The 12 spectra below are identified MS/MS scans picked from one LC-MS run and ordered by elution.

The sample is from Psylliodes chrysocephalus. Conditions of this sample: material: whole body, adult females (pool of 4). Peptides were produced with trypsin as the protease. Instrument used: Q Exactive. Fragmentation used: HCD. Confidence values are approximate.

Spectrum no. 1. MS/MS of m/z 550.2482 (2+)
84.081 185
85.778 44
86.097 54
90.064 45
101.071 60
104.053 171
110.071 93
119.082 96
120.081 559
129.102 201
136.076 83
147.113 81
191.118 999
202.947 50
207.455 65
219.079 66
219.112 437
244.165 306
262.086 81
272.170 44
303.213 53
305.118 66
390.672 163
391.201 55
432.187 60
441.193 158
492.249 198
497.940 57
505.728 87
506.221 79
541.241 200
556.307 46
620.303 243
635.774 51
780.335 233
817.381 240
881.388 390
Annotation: 147.113 -> y(1); 244.165 -> y(2); 391.201 -> y(3); 492.249 -> y(4); 620.303 -> y(5); 780.335 -> y(6); 390.672 -> y(6)(2+); 881.388 -> y(7); 441.193 -> y(7)(2+); 219.112 -> b(2); 129.102 -> y(1)-H2O; 556.307 -> y(5)-CH4SO; 817.381 -> y(7)-CH4SO; 432.187 -> y(7)-H2O(2+); 505.728 -> y(8)-H2O(2+); 506.221 -> y(8)-NH3(2+); 191.118 -> a(2); 541.241 -> precursor-H2O(2+); 262.086 -> internal TC(+57.02); 84.081 -> imm K-NH3; 101.071 -> imm Q; 104.053 -> imm M; 120.081 -> imm F
Interpretation: AFTC(+57.02)QTM(+15.99)PK (0.99)

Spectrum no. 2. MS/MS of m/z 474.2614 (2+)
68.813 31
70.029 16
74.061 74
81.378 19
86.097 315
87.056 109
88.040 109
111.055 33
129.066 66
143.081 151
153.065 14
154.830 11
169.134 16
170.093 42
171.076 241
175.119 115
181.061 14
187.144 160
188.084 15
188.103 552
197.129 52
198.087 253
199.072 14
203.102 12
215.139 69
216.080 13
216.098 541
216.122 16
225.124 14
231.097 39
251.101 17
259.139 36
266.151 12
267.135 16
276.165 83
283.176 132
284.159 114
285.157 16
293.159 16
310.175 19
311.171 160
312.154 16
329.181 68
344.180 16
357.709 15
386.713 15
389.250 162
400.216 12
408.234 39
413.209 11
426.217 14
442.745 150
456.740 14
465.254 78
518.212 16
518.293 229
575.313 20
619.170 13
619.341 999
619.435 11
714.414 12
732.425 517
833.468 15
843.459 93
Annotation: 175.119 -> y(1); 276.165 -> y(2); 389.250 -> y(3); 518.293 -> y(4); 619.341 -> y(5); 310.175 -> y(5)(2+); 732.425 -> y(6); 833.468 -> y(7); 216.098 -> b(2); 329.181 -> b(3); 259.139 -> y(2)-NH3; 714.414 -> y(6)-H2O; 357.709 -> y(6)-H2O(2+); 408.234 -> y(7)-H2O(2+); 198.087 -> b(2)-H2O; 199.072 -> b(2)-NH3; 311.171 -> b(3)-H2O; 312.154 -> b(3)-NH3; 87.056 -> a(1); 188.103 -> a(2); 465.254 -> precursor-H2O(2+); 187.144 -> internal TI-CO; 197.129 -> internal TI-H2O; 203.102 -> internal TE-CO; 215.139 -> internal TI; 231.097 -> internal TE; 344.180 -> internal ITE; 74.061 -> imm T; 86.097 -> imm L/I
Interpretation: NTITELTR (0.99)

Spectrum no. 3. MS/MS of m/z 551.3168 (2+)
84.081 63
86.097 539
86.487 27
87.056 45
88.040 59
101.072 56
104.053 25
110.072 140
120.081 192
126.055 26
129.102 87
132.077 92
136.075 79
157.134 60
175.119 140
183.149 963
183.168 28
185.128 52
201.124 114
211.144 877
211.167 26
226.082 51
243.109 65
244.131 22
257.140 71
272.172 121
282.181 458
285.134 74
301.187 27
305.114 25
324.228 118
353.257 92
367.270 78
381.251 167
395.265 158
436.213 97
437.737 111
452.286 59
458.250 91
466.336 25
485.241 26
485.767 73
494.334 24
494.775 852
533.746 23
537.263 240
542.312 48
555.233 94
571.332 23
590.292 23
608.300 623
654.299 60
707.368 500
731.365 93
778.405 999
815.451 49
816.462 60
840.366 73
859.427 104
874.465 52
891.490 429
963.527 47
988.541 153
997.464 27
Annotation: 175.119 -> y(1); 436.213 -> y(4); 537.263 -> y(5); 608.300 -> y(6); 707.368 -> y(7); 778.405 -> y(8); 891.490 -> y(9); 988.541 -> y(10); 494.775 -> y(10)(2+); 211.144 -> b(2); 324.228 -> b(3); 395.265 -> b(4); 494.334 -> b(5); 590.292 -> y(6)-H2O; 874.465 -> y(9)-NH3; 437.737 -> y(9)-NH3(2+); 485.767 -> y(10)-H2O(2+); 183.149 -> a(2); 367.270 -> a(4); 466.336 -> a(5); 542.312 -> precursor-H2O(2+); 157.134 -> internal IA-CO; 185.128 -> internal IA; 282.181 -> internal PIA; 381.251 -> internal PIAV; 452.286 -> internal PIAVA; 86.097 -> imm L/I
Interpretation: IPIAVATSSSR (0.99)

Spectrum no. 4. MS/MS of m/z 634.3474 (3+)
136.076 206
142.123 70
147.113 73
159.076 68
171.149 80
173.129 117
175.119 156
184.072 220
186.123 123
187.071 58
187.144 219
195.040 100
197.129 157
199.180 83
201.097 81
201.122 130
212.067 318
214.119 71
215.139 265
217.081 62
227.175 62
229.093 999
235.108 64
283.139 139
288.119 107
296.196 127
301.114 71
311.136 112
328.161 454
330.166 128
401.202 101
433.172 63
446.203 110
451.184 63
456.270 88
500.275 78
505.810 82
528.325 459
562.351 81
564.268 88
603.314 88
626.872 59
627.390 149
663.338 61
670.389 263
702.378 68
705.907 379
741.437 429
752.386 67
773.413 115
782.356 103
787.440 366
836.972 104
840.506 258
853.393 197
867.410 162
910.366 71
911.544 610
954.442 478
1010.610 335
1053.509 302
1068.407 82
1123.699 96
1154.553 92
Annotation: 175.119 -> y(1); 528.325 -> y(4); 627.390 -> y(5); 741.437 -> y(6); 840.506 -> y(7); 911.544 -> y(8); 1010.610 -> y(9); 505.810 -> y(9)(2+); 1123.699 -> y(10); 562.351 -> y(10)(2+); 626.872 -> y(11)(2+); 670.389 -> y(12)(2+); 705.907 -> y(13)(2+); 787.440 -> y(14)(2+); 836.972 -> y(15)(2+); 229.093 -> b(2); 328.161 -> b(3); 212.067 -> b(2)-NH3; 311.136 -> b(3)-NH3; 201.097 -> a(2); 159.076 -> internal AS; 186.123 -> internal NV-CO; 197.129 -> internal VP; 214.119 -> internal NV; 217.081 -> internal SE; 235.108 -> internal YA; 288.119 -> internal ASE; 330.166 -> internal SEL; 401.202 -> internal ASEL; 451.184 -> internal YASE; 136.076 -> imm Y
Interpretation: NNVYASELVAVNVPQKR (0.99)

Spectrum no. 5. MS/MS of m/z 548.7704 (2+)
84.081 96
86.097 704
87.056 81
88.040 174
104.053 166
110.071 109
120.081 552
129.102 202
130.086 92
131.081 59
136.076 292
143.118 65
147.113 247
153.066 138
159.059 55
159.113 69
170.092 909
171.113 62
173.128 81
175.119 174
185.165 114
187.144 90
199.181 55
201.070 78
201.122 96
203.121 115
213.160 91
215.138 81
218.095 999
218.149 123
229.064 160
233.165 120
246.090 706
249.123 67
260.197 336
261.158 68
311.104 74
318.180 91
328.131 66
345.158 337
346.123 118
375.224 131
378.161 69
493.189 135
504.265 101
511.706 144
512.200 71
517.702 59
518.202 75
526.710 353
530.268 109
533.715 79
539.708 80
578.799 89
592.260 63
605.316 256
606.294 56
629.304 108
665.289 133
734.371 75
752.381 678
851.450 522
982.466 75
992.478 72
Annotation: 147.113 -> y(1); 260.197 -> y(2); 375.224 -> y(3); 504.265 -> y(4); 605.316 -> y(5); 752.381 -> y(6); 851.450 -> y(7); 246.090 -> b(2); 345.158 -> b(3); 129.102 -> y(1)-H2O; 130.086 -> y(1)-NH3; 734.371 -> y(6)-H2O; 229.064 -> b(2)-NH3; 328.131 -> b(3)-NH3; 87.056 -> a(1); 218.095 -> a(2); 249.123 -> internal FT; 346.123 -> internal TED; 493.189 -> internal FTED; 84.081 -> imm K-NH3; 86.097 -> imm L/I; 88.040 -> imm D; 104.053 -> imm M; 120.081 -> imm F
Interpretation: NMVFTEDLK (0.99)

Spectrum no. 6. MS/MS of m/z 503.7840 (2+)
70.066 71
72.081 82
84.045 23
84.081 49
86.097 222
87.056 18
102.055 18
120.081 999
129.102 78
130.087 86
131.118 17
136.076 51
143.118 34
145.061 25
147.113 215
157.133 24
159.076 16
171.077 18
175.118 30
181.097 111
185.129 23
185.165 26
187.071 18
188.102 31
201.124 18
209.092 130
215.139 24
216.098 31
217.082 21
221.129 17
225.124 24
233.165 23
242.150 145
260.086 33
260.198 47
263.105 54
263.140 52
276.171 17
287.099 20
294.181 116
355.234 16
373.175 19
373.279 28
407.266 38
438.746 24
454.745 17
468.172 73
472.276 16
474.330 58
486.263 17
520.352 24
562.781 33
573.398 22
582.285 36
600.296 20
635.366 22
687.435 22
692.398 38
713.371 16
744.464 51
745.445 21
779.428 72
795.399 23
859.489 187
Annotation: 147.113 -> y(1); 294.181 -> y(2); 407.266 -> y(3); 520.352 -> y(4); 373.175 -> b(4); 600.296 -> b(6); 713.371 -> b(7); 129.102 -> y(1)-H2O; 130.087 -> y(1)-NH3; 276.171 -> y(2)-H2O; 859.489 -> y(8)-H2O; 582.285 -> b(6)-H2O; 102.055 -> a(1); 201.124 -> a(2); 145.061 -> internal GS; 72.081 -> imm V; 84.045 -> imm E-H2O; 84.081 -> imm K-NH3; 86.097 -> imm L/I; 87.056 -> imm N; 120.081 -> imm F
Interpretation: EVGSNLLFK (0.98)

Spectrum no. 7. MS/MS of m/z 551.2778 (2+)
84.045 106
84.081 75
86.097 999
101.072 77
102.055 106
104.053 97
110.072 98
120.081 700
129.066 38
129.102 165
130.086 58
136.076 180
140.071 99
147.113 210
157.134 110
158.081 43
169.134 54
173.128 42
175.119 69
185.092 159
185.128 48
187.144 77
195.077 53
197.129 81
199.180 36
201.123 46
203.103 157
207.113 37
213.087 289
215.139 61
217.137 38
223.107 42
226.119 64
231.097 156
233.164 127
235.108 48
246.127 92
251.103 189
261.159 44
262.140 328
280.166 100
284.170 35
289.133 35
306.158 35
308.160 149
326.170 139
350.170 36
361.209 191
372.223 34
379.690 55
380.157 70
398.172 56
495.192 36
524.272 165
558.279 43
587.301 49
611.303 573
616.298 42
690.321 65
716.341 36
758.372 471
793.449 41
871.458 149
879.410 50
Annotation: 147.113 -> y(1); 262.140 -> y(2); 361.209 -> y(3); 524.272 -> y(4); 611.303 -> y(5); 306.158 -> y(5)(2+); 758.372 -> y(6); 379.690 -> y(6)(2+); 871.458 -> y(7); 231.097 -> b(2); 129.102 -> y(1)-H2O; 130.086 -> y(1)-NH3; 213.087 -> b(2)-H2O; 326.170 -> b(3)-H2O; 102.055 -> a(1); 203.103 -> a(2); 187.144 -> internal TL-CO; 197.129 -> internal TL-H2O; 207.113 -> internal FS-CO; 215.139 -> internal TL; 223.107 -> internal SY-CO; 233.164 -> internal LF-CO; 235.108 -> internal FS; 251.103 -> internal SY; 261.159 -> internal LF; 350.170 -> internal SYV; 398.172 -> internal FSY; 84.045 -> imm E-H2O; 84.081 -> imm K-NH3; 86.097 -> imm L/I; 120.081 -> imm F; 136.076 -> imm Y
Interpretation: ETLFSYVDK (0.99)

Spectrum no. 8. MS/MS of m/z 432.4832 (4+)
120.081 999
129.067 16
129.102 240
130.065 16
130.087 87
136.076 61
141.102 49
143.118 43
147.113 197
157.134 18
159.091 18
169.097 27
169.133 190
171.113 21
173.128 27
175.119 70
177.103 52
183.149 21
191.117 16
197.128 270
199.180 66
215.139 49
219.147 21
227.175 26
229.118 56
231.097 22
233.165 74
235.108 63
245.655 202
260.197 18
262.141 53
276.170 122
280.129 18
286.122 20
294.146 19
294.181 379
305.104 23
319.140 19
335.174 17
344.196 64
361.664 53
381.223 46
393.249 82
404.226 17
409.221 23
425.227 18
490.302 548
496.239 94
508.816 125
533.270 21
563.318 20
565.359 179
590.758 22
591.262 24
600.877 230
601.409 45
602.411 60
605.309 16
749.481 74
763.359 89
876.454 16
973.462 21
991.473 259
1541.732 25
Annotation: 147.113 -> y(1); 294.181 -> y(2); 393.249 -> y(3); 197.128 -> y(3)(2+); 490.302 -> y(4); 245.655 -> y(4)(2+); 276.170 -> b(2); 404.226 -> b(3); 533.270 -> b(4); 763.359 -> b(6); 991.473 -> b(8); 496.239 -> b(8)(2+); 129.102 -> y(1)-H2O; 130.087 -> y(1)-NH3; 973.462 -> b(8)-H2O; 229.118 -> internal ID; 231.097 -> internal ET; 344.196 -> internal FVP; 120.081 -> imm F
Interpretation: FKQETEIDFVPVFK (0.99)

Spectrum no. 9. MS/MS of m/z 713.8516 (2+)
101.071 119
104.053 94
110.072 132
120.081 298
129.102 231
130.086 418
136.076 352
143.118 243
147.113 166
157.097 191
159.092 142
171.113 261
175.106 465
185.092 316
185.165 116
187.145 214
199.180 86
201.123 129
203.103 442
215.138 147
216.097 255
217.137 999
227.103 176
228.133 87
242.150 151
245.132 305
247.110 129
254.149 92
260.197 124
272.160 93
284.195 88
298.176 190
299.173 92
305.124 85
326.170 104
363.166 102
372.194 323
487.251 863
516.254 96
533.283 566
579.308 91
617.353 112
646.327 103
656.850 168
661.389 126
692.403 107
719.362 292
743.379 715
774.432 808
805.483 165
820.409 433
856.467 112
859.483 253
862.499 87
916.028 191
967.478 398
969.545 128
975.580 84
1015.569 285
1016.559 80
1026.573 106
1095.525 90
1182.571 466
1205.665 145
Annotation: 533.283 -> y(4); 719.362 -> y(5); 820.409 -> y(6); 967.478 -> y(7); 1182.571 -> y(9); 245.132 -> b(2); 516.254 -> y(4)-NH3; 217.137 -> a(2); 363.166 -> internal SQF; 101.071 -> imm Q; 104.053 -> imm M; 120.081 -> imm F; 159.092 -> imm W
Interpretation: MISQFTWPNFR (0.99)

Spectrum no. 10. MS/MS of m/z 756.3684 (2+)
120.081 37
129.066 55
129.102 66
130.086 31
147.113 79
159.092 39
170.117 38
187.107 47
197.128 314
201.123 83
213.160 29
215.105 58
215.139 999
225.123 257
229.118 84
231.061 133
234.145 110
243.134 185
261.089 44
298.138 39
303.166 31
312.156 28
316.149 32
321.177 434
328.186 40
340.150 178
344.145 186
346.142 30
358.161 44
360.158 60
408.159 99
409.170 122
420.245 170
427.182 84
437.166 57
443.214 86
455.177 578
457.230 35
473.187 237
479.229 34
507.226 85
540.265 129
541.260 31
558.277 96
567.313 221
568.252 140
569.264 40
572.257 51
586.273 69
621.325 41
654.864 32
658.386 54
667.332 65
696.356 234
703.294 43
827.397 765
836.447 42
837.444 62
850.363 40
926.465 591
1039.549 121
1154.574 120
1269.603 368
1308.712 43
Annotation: 147.113 -> y(1); 234.145 -> y(2); 321.177 -> y(3); 420.245 -> y(4); 567.313 -> y(5); 696.356 -> y(6); 827.397 -> y(7); 926.465 -> y(8); 1039.549 -> y(9); 1154.574 -> y(10); 1269.603 -> y(11); 243.134 -> b(2); 358.161 -> b(3); 473.187 -> b(4); 586.273 -> b(5); 129.102 -> y(1)-H2O; 130.086 -> y(1)-NH3; 303.166 -> y(3)-H2O; 225.123 -> b(2)-H2O; 340.150 -> b(3)-H2O; 455.177 -> b(4)-H2O; 667.332 -> b(6)-H2O; 215.139 -> a(2); 558.277 -> a(5); 187.107 -> internal VS; 201.123 -> internal ID-CO; 213.160 -> internal LV; 229.118 -> internal ID; 231.061 -> internal DD; 261.089 -> internal ME; 328.186 -> internal DLV; 344.145 -> internal IDD; 360.158 -> internal VME; 408.159 -> internal MEF; 443.214 -> internal DDLV; 457.230 -> internal IDDL; 507.226 -> internal VMEF; 120.081 -> imm F
Interpretation: EIDDLVMEFVSSK (0.99)

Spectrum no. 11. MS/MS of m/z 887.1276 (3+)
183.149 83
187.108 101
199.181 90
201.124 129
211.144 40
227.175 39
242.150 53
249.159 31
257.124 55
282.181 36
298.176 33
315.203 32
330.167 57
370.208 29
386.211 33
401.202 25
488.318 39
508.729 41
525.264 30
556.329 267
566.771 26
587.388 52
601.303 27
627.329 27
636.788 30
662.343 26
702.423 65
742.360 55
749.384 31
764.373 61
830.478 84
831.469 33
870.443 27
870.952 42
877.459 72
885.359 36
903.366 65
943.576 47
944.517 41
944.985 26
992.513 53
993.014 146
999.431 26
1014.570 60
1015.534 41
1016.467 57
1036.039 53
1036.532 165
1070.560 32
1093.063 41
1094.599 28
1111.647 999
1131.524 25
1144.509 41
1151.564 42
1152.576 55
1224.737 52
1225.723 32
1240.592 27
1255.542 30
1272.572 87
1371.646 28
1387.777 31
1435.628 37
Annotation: 488.318 -> y(4); 587.388 -> y(5); 702.423 -> y(6); 830.478 -> y(7); 1111.647 -> y(10); 556.329 -> y(10)(2+); 1224.737 -> y(11); 1387.777 -> y(12); 201.124 -> b(2); 330.167 -> b(3); 401.202 -> b(4); 903.366 -> b(9); 1016.467 -> b(10); 1144.509 -> b(11); 1272.572 -> b(12); 1435.628 -> b(13); 1094.599 -> y(10)-NH3; 885.359 -> b(9)-H2O; 999.431 -> b(10)-NH3; 1255.542 -> b(12)-NH3; 183.149 -> internal IP-CO; 211.144 -> internal IP; 242.150 -> internal LQ; 257.124 -> internal QQ; 282.181 -> internal IPA; 370.208 -> internal LQQ; 525.264 -> internal PALQD
Interpretation: SLEADDNSALQQYIPALQDVTLVR (0.99)

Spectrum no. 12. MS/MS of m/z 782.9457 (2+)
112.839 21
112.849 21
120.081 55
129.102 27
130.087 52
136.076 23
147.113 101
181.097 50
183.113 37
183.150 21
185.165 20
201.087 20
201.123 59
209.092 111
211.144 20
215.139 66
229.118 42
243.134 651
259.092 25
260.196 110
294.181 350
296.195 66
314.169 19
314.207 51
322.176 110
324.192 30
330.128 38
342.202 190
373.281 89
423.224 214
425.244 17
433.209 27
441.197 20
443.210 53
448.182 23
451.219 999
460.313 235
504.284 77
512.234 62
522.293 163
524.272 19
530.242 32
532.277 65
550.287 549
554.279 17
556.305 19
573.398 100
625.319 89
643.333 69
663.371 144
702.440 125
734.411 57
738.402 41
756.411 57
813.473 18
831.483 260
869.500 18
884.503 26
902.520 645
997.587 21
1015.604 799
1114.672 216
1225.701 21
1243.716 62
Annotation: 147.113 -> y(1); 260.196 -> y(2); 373.281 -> y(3); 460.313 -> y(4); 573.398 -> y(5); 702.440 -> y(6); 831.483 -> y(7); 902.520 -> y(8); 1015.604 -> y(9); 1114.672 -> y(10); 1243.716 -> y(11); 209.092 -> b(2); 322.176 -> b(3); 451.219 -> b(4); 550.287 -> b(5); 663.371 -> b(6); 734.411 -> b(7); 129.102 -> y(1)-H2O; 130.087 -> y(1)-NH3; 813.473 -> y(7)-H2O; 884.503 -> y(8)-H2O; 997.587 -> y(9)-H2O; 1225.701 -> y(11)-H2O; 433.209 -> b(4)-H2O; 532.277 -> b(5)-H2O; 181.097 -> a(2); 294.181 -> a(3); 423.224 -> a(4); 522.293 -> a(5); 183.113 -> internal IS-H2O; 183.150 -> internal PI-CO; 201.087 -> internal AE; 201.123 -> internal IS; 211.144 -> internal PI; 215.139 -> internal IE-CO; 229.118 -> internal EV; 243.134 -> internal IE; 259.092 -> internal EE; 296.195 -> internal ISL-H2O; 314.169 -> internal LAE; 314.207 -> internal ISL; 324.192 -> internal IEV-H2O; 330.128 -> internal AEE; 342.202 -> internal IEV; 443.210 -> internal LAEE
Interpretation: (-17.03)-QPIEVLAEEISLLK (0.99)